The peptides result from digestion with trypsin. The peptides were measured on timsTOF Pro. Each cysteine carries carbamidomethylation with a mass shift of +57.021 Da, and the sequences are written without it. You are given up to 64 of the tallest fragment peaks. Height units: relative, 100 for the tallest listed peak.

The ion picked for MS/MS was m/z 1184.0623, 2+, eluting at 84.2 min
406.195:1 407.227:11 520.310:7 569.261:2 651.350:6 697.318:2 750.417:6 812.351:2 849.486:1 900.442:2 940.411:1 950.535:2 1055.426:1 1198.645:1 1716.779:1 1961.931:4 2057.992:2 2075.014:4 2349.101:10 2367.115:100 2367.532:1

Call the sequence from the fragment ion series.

Neutral mass 2366.110 Da (precursor m/z 1184.0623, 2+).

The y-ion series, read from the C-terminus, with a start of 19.018 (water plus a proton):
y ion 407.227: +388.209 = a gap, left open
y ion 520.310: +113.083 = L/I
y ion 651.350: +131.040 = M
y ion 750.417: +99.067 = V
y ion 849.486: +99.069 = V
y ion 950.535: +101.049 = T
y ion 1198.645: +248.110 = a gap, perhaps F + T
y ion 1961.931: +763.286 = a gap, left open
y ion 2075.014: +113.083 = L/I
From the last y ion up to MH+: 292.10 = a gap, perhaps E + Y

For the b series, read from the N-terminus and start from a proton (1.007):
b ion 406.195: +405.188 = a gap, left open
b ion 569.261: +163.066 = Y
b ion 697.318: +128.057 = Q
b ion 812.351: +115.033 = D
b ion 940.411: +128.060 = Q
b ion 1055.426: +115.015 = D
b ion 1716.779: +661.353 = a gap, left open

Across the two ladders, b 1055.426 to the complement of y 1198.645: 114.05 = N

From these steps alone: (292.10 Da)LYQDQDN(248.110 Da)TVVML(388.209 Da). I and L are not distinguished.

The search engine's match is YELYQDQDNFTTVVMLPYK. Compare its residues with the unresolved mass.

292.10 Da is YE, whose residues add up to 292.106.
248.110 Da is FT, whose residues add up to 248.116.
388.209 Da is PYK, whose residues add up to 388.211.
Calculated mass 2366.114 Da; observed 2366.110 Da.

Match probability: 0.99
Annotation: 406.195 b3, 407.227 y3, 520.310 y4, 569.261 b4, 651.350 y5, 697.318 b5, 750.417 y6, 812.351 b6, 849.486 y7, 940.411 b7, 950.535 y8, 1055.426 b8, 1198.645 y10, 1716.779 b14, 1961.931 y16, 2075.014 y17, 2367.115 precursor